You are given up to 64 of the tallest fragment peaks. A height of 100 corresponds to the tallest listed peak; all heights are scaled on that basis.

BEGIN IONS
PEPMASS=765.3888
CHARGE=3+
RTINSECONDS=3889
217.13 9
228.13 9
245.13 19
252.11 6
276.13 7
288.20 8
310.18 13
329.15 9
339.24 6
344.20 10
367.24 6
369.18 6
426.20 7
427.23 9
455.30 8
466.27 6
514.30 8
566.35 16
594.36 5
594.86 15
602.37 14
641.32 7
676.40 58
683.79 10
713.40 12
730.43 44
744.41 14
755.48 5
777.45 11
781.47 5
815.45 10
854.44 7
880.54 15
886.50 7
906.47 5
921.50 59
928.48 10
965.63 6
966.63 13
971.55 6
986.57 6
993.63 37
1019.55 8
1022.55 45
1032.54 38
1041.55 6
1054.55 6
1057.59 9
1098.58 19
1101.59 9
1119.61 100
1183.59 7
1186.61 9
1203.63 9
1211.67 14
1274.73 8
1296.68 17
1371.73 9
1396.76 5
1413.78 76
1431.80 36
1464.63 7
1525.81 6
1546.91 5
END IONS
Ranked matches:
#1 VNDAGLEAEVIESINVHEDIK - 90%
Chemical formula: C98H160N26O37
Explained intensity: 5%
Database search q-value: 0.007
Neutral mass: 2293.145 Da
Residues whose order the peaks leave open: V1-D3, A4-V10, S13-I14, N15-V16, H17-K21
Fragment matches:
641.32,y5+
854.44,y7+
1054.55,y9+
1183.59,y10+
1296.68,y11+
329.15,b3+
Probably co-isolated: KINVFQPTEEKPFVLGLPTGSTPLGVYK/4 at m/z 765.68, with y2+ 310.18, b4+ 455.30, y4+ 466.27, b5+ 602.37, y6+ 676.40, b6+ 730.43, y7+ 777.45, y9+ 921.50, y10+ 1022.55, y11+ 1119.61, b10+ 1186.61

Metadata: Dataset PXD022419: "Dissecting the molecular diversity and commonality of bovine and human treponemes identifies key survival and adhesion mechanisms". Recorded for this sample: organism: Treponema phagedenis; material: cell pellet. Proteins were digested with trypsin. The instrument in this experiment was Q Exactive.